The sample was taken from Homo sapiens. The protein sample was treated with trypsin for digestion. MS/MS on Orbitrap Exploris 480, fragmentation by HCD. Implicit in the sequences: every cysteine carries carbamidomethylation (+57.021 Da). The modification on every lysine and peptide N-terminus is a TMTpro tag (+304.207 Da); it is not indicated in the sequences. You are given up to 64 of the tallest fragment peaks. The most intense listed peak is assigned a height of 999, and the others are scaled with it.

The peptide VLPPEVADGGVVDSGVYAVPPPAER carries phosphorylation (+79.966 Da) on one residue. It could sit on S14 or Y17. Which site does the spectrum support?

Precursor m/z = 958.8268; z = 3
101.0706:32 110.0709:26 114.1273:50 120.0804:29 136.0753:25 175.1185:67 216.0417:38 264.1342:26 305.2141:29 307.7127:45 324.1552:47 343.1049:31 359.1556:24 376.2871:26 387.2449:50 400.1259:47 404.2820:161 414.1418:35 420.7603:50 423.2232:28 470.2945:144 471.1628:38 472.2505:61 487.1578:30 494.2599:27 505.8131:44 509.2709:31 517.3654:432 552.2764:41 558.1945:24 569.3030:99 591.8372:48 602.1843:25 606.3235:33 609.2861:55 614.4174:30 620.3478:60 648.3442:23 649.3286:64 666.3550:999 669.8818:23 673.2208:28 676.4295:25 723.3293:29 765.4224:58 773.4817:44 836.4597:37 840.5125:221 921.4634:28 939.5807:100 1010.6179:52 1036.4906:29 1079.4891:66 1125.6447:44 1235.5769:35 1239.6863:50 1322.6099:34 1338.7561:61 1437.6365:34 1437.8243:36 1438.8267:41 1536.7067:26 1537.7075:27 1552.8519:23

A fit to y9 at 1079.4891 and y11 at 1235.5769 is obtained with Y17 and not with S14. The site is Y17, that is, VLPPEVADGGVVDSGVY(ph)AVPPPAER.

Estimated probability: 0.99
Matched peaks: 175.1185 is y1, 472.2505 is y4, 569.3030 is y5, 666.3550 is y6, 765.4224 is y7, 836.4597 is y8, 1079.4891 is y9, 1235.5769 is y11, 1322.6099 is y12, 1437.6365 is y13, 1536.7067 is y14, 404.2820 is b1, 517.3654 is b2, 614.4174 is b3, 840.5125 is b5, 939.5807 is b6, 1010.6179 is b7, 1125.6447 is b8, 1239.6863 is b10, 1338.7561 is b11, 1437.8243 is b12, 1552.8519 is b13, 552.2764 is y5-NH3, 648.3442 is y6-H2O, 649.3286 is y6-NH3, 609.2861 is y11-H2O(2+), 376.2871 is a1, 324.1552 is internal-PPE, 343.1049 is internal-VY(ph), 359.1556 is internal-VDSG, 400.1259 is internal-GVY(ph), 414.1418 is internal-VY(ph)A, 423.2232 is internal-PPEV, 471.1628 is internal-GVY(ph)A, 487.1578 is internal-SGVY(ph), 494.2599 is internal-PPEVA, 136.0753 is immonium Y, 216.0417 is immonium Y(ph), 305.2141 is whole tag, 1438.8267 is b12 isotope, 1537.7075 is y14 isotope